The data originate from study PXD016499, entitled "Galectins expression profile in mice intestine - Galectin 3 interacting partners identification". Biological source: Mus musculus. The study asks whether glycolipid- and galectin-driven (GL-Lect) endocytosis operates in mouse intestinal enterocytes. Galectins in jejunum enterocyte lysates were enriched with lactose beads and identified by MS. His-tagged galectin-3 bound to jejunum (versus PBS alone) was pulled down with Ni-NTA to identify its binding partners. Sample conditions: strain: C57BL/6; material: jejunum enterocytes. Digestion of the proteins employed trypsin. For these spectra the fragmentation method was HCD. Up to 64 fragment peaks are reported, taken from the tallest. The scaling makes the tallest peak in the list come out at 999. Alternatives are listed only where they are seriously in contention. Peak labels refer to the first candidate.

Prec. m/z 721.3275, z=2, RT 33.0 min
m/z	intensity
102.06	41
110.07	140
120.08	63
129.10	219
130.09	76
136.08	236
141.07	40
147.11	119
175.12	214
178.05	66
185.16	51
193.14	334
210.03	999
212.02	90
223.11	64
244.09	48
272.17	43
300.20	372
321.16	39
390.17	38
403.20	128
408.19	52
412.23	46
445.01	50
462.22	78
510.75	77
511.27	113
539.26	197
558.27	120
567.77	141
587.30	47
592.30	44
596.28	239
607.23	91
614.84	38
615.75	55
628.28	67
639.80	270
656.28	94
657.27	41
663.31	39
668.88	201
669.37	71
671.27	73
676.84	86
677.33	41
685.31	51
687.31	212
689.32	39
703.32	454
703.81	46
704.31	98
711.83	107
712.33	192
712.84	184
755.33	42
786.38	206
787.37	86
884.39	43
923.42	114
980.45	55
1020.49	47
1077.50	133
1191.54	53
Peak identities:
175.12  y1
558.27  y4
687.31  y5
786.38  y6
923.42  y7
462.22  y7(2+)
980.45  y8
1077.50  y9
539.26  y9(2+)
567.77  y10(2+)
1191.54  y11
596.28  y11(2+)
639.80  y12(2+)
656.28  b7
755.33  b8
884.39  b9
321.16  y2-17
223.11  a2
628.28  a7
712.33  precursor-18(2+)
102.06  imm E
110.07  imm H
136.08  imm Y
Suggested sequence: YSGGPGHVEGYYR, probability 99%
Theoretical neutral mass: 1440.6422 Da
Matched intensity: 38%
Cleavages seen: 10 of 12
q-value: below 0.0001
From protein: Trafficking protein particle complex subunit 9 (Trappc9, Q3U0M1)
Order taken from the database: G10-Y12